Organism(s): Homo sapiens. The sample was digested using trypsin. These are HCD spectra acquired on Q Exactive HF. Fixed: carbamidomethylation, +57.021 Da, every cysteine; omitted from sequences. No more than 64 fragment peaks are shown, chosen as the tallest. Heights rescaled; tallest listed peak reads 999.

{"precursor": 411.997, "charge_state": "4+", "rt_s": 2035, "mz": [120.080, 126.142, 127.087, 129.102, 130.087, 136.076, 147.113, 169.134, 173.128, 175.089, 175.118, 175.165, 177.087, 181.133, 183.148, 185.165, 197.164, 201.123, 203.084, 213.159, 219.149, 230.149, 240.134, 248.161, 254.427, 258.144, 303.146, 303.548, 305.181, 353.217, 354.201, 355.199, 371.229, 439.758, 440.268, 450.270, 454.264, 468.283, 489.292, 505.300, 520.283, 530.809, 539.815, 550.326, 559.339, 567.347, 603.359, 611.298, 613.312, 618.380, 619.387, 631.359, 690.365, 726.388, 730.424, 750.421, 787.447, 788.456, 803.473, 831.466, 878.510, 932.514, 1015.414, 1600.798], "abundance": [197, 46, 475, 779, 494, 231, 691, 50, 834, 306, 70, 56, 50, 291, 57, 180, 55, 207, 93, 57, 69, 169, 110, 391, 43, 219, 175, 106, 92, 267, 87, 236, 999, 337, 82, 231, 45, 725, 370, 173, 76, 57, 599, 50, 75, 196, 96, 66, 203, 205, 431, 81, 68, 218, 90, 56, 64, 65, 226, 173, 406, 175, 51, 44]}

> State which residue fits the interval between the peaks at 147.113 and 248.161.
The gap comes to 101.048. The residue that fits is threonine (T), residue mass 101.048.

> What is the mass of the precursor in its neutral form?
With 1.00728 as the proton mass, (m/z − 1.00728) × 4 = 1643.959 Da.

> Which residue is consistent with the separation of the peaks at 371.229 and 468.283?
The gap equals 97.054 and corresponds to proline (P), which has a residue mass of 97.053.

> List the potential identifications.
1. KEIPVTVYRPTLTK (99%)

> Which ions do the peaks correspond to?
371.23 is b(3), 173.13 is internal-VT-28, 129.10 is y(1)-18, 468.28 is b(4), 147.11 is y(1), 539.82 is y(9)^2+, 130.09 is y(1)-17, 878.51 is y(7), 248.16 is y(2), 489.29 is y(8)^2+, 439.76 is y(7)^2+, 353.22 is b(3)-18, 450.27 is b(4)-18, 136.08 is immonium Y, 258.14 is b(2), 201.12 is internal-VT, 567.35 is b(5), 230.15 is a(2), 240.13 is b(2)-18, 354.20 is b(3)-17, 520.28 is internal-TVYR, 559.34 is y(5), 530.81 is y(9)-18^2+, 750.42 is y(13)-17^2+, 550.33 is b(5)-17

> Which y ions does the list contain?
y1, y2, y5, y7, y8 and y9.

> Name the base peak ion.
Peak m/z 371.229 -> b(3): the first 3 residues (KEI), charge 1+.